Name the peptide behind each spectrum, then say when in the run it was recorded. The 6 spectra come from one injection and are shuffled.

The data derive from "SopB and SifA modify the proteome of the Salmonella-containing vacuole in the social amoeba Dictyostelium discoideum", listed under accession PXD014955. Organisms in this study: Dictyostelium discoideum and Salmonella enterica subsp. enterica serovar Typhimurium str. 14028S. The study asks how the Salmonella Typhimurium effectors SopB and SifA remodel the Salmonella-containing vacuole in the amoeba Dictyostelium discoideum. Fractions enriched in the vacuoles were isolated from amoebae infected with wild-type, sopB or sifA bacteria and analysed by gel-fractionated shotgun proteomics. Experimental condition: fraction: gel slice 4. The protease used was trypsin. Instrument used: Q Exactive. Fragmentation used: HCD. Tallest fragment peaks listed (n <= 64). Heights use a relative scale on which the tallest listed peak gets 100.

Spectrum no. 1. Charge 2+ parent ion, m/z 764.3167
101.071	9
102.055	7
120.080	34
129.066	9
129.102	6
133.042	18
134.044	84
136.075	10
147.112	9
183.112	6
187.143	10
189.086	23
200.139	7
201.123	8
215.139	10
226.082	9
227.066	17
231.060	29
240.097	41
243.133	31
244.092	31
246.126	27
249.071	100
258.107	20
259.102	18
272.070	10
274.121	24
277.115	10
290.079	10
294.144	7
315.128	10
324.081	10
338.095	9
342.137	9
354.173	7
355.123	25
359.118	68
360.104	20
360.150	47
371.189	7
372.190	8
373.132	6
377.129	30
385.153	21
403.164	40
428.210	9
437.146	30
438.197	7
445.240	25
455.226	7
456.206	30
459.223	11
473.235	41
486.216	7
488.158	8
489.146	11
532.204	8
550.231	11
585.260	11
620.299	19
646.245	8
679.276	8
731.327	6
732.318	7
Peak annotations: 134.044 -> y1 +D, 249.071 -> y2 +D, 377.129 -> y3 +Q, 189.086 -> b2 +TS, 360.150 -> b4 +GN, 473.235 -> b5 +I, 620.299 -> b6 +F, 231.060 -> y2-H2O, 359.118 -> y3-H2O, 360.104 -> y3-NH3, 488.158 -> y4-H2O, 489.146 -> y4-NH3, 342.137 -> b4-H2O, 455.226 -> b5-H2O, 456.206 -> b5-NH3, 731.327 -> b7-H2O, 732.318 -> b7-NH3, 445.240 -> a5, 215.139 -> int(LE-CO), 240.097 -> int(EQ-H2O), 243.133 -> int(LE), 244.092 -> int(QD), 246.126 -> int(C[Carbamidomethyl]L-CO), 258.107 -> int(EQ), 259.102 -> int(SGN), 272.070 -> int(EC[Carbamidomethyl]-H2O), 274.121 -> int(C[Carbamidomethyl]L), 277.115 -> int(FE), 290.079 -> int(EC[Carbamidomethyl]), 355.123 -> int(EQD-H2O), 371.189 -> int(LEQ), 373.132 -> int(EQD), 385.153 -> int(EC[Carbamidomethyl]L-H2O), 403.164 -> int(EC[Carbamidomethyl]L), 437.146 -> int(FEC[Carbamidomethyl]), 486.216 -> int(LEQD), 532.204 -> int(EC[Carbamidomethyl]LE), 550.231 -> int(IFEC[Carbamidomethyl]), 101.071 -> immonium Q, 102.055 -> immonium E, 120.080 -> immonium F, 133.042 -> immonium C(cam)
Match: TSGNIFEC[Carbamidomethyl]LEQDD
Reliability: secure
Other candidates: none found
RT: 19.4 min

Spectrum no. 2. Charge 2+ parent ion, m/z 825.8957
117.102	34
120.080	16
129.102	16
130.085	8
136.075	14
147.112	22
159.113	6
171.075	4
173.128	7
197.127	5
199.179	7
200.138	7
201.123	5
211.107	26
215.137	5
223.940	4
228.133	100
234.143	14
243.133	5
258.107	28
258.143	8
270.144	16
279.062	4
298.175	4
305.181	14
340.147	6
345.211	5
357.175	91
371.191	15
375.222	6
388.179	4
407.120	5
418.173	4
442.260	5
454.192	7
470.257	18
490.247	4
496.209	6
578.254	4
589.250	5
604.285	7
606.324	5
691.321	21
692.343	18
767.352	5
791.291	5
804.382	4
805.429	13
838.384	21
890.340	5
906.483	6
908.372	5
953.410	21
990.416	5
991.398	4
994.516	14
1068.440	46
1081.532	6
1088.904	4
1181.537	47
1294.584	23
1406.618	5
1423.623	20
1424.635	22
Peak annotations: 147.112 -> y1 +K, 375.222 -> y3 +VE, 490.247 -> y4 +D, 604.285 -> y5 +N, 691.321 -> y6 +S, 838.384 -> y7 +F, 953.410 -> y8 +D, 1068.440 -> y9 +D, 1181.537 -> y10 +I, 228.133 -> b2 +VQ, 357.175 -> b3 +E, 470.257 -> b4 +I, 129.102 -> y1-H2O, 130.085 -> y1-NH3, 258.143 -> y2-H2O, 1406.618 -> y12-NH3, 767.352 -> y13-H2O^2, 211.107 -> b2-NH3, 340.147 -> b3-NH3, 200.138 -> a2, 442.260 -> a4, 215.137 -> int(EI-CO), 243.133 -> int(EI), 258.107 -> int(QE), 371.191 -> int(QEI), 120.080 -> immonium F
Match: VQEIIDDFSNDVEK
Reliability: secure
Other candidates: none found
RT: 15.3 min

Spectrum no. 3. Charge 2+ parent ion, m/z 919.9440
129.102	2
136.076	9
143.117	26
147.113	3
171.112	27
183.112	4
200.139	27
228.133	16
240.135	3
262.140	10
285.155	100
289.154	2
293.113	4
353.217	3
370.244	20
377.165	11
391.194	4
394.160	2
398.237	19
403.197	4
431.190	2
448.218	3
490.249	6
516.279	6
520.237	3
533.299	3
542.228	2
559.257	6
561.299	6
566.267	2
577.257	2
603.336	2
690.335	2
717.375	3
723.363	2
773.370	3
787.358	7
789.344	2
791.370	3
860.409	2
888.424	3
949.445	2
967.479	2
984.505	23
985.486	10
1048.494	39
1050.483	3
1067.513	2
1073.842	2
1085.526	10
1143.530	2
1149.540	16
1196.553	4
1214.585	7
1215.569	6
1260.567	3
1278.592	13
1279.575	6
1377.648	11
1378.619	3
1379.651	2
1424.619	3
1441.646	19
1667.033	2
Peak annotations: 147.113 -> y1 +K, 262.140 -> y2 +D, 377.165 -> y3 +D, 490.249 -> y4 +L, 603.336 -> y5 +L, 717.375 -> y6 +N, 1048.494 -> y9 +PSM[Oxidation], 1149.540 -> y10 +T, 1278.592 -> y11 +E, 1441.646 -> y12 +Y, 171.112 -> b2 +GI, 285.155 -> b3 +N, 398.237 -> b4 +I, 561.299 -> b5 +Y, 129.102 -> y1-H2O, 566.267 -> y10-H2O^2, 1214.585 -> y11-CH4SO, 1260.567 -> y11-H2O, 1377.648 -> y12-CH4SO, 1424.619 -> y12-NH3, 143.117 -> a2, 370.244 -> a4, 200.139 -> int(IN-CO), 228.133 -> int(IN), 293.113 -> int(YE), 391.194 -> int(NIY), 394.160 -> int(YET), 520.237 -> int(NIYE), 136.076 -> immonium Y
Match: GINIYETPSM[Oxidation]NLLDDK
Reliability: secure
Other candidates: none found
RT: 16.4 min

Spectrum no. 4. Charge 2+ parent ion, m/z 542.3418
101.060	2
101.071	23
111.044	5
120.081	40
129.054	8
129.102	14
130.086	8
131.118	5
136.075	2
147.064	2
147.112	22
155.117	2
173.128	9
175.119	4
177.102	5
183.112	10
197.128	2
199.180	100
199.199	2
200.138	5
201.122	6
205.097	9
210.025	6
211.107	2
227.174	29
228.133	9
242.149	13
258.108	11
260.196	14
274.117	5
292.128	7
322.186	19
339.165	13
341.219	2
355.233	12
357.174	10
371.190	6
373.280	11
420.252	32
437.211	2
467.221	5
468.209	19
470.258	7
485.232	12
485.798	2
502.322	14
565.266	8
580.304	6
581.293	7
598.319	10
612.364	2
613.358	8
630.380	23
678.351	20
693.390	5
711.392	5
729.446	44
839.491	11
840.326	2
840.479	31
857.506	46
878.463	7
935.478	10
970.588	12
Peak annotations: 147.112 -> y1 +K, 260.196 -> y2 +L, 373.280 -> y3 +I, 502.322 -> y4 +E, 630.380 -> y5 +Q, 729.446 -> y6 +V, 857.506 -> y7 +Q, 970.588 -> y8 +L, 485.798 -> y8^2, 227.174 -> b2 +LL, 355.233 -> b3 +Q, 129.102 -> y1-H2O, 130.086 -> y1-NH3, 612.364 -> y5-H2O, 613.358 -> y5-NH3, 839.491 -> y7-H2O, 840.479 -> y7-NH3, 420.252 -> y7-H2O^2, 693.390 -> b6-H2O, 199.180 -> a2, 200.138 -> int(QV-CO), 228.133 -> int(QV), 242.149 -> int(LQ), 258.108 -> int(QE), 339.165 -> int(VQE-H2O), 341.219 -> int(LQV), 357.174 -> int(VQE), 371.190 -> int(QEI), 470.258 -> int(VQEI), 485.232 -> int(QVQE), 101.071 -> immonium Q
Match: LLQVQEILK
Reliability: secure
Other candidates: none found
RT: 15.3 min

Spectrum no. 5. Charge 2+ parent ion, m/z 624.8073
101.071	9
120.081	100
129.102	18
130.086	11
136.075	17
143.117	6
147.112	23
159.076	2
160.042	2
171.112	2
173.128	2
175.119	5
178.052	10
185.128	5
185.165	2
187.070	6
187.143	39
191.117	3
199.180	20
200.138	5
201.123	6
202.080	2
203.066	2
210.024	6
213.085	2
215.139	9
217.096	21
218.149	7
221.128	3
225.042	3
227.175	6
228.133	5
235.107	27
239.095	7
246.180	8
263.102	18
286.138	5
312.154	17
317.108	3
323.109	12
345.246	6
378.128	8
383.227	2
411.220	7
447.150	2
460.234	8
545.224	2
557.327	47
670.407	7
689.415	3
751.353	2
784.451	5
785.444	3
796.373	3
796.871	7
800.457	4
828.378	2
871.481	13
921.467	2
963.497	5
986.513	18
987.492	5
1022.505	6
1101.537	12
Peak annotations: 147.112 -> y1 +K, 246.180 -> y2 +V, 345.246 -> y3 +V, 557.327 -> y5 +PD, 670.407 -> y6 +L, 784.451 -> y7 +N, 871.481 -> y8 +S, 986.513 -> y9 +D, 1101.537 -> y10 +D, 263.102 -> b2 +FD, 378.128 -> b3 +D, 129.102 -> y1-H2O, 130.086 -> y1-NH3, 447.150 -> b4-H2O, 235.107 -> a2, 200.138 -> int(NL-CO), 202.080 -> int(SN), 203.066 -> int(DS), 213.085 -> int(PD), 228.133 -> int(NL), 312.154 -> int(PDV), 317.108 -> int(DSN), 411.220 -> int(PDVV), 120.081 -> immonium F
Match: FDDSNLPDVVK
Reliability: secure
Other candidates: none found
RT: 13.7 min

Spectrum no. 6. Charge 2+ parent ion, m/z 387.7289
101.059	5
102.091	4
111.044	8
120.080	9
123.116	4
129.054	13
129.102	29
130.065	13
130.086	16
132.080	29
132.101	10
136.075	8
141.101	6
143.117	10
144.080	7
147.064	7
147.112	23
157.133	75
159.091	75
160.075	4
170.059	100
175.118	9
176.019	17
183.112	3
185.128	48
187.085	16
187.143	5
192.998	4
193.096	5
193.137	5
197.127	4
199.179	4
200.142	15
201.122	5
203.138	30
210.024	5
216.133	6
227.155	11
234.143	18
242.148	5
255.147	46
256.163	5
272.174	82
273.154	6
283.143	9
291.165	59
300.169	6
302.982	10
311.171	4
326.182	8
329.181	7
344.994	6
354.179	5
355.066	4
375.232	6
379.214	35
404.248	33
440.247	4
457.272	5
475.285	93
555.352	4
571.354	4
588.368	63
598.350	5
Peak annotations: 147.112 -> y1 +K, 234.143 -> y2 +S, 291.165 -> y3 +G, 404.248 -> y4 +I, 475.285 -> y5 +A, 588.368 -> y6 +I, 300.169 -> b2 +WI, 129.102 -> y1-H2O, 130.086 -> y1-NH3, 216.133 -> y2-H2O, 273.154 -> y3-H2O, 457.272 -> y5-H2O, 272.174 -> a2, 379.214 -> prec-NH3^2, 157.133 -> int(IA-CO), 185.128 -> int(IA), 242.148 -> int(AIG), 329.181 -> int(AIGS), 159.091 -> immonium W
Match: WIAIGSK
Reliability: secure
Other candidates: none found
RT: 10.1 min